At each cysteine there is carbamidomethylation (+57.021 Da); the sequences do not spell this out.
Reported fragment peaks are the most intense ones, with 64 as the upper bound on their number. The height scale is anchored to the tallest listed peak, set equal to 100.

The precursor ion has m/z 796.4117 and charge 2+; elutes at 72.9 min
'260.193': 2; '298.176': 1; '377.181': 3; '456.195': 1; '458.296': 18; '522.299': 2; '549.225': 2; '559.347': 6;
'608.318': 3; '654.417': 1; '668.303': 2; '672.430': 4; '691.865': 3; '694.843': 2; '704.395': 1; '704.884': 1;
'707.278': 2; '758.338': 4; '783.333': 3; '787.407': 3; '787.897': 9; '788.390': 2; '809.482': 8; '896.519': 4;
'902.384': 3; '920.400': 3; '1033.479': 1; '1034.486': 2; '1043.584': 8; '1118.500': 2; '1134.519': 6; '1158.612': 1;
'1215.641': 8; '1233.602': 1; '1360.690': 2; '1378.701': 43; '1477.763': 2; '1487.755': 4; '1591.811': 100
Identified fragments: 260.193 [y2] | 458.296 [y4] | 559.347 [y5] | 672.430 [y6] | 809.482 [y7] | 896.519 [y8] | 1043.584 [y9] | 522.299 [y9++] | 1158.612 [y10] | 1215.641 [y11] | 608.318 [y11++] | 1378.701 [y12] | 1477.763 [y13] | 377.181 [b3] | 549.225 [b5] | 783.333 [b7] | 920.400 [b8] | 1033.479 [b9] | 1134.519 [b10] | 654.417 [y6-H2O] | 1360.690 [y12-H2O] | 902.384 [b8-H2O] | 787.407 [prec-H2O++] | 787.897 [prec-NH3++] | 1591.811 [prec] | 1034.486 [b9 isotope]
Candidate: NVYGDFSHLTPTIK (prob. 99%)
Precursor mass error: +2.9 ppm; Matched intensity: 91%; Cleavages seen: 11 of 13; Organism: Flavobacterium johnsoniae; Neutral mass: 1590.809 Da; Residues whose order the peaks leave open: P11-T12, I13-K14

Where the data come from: The sample was taken from Flavobacterium johnsoniae. The sample: medium: CYE medium. The proteins had been digested by trypsin. The experiment used timsTOF Pro as its mass spectrometer.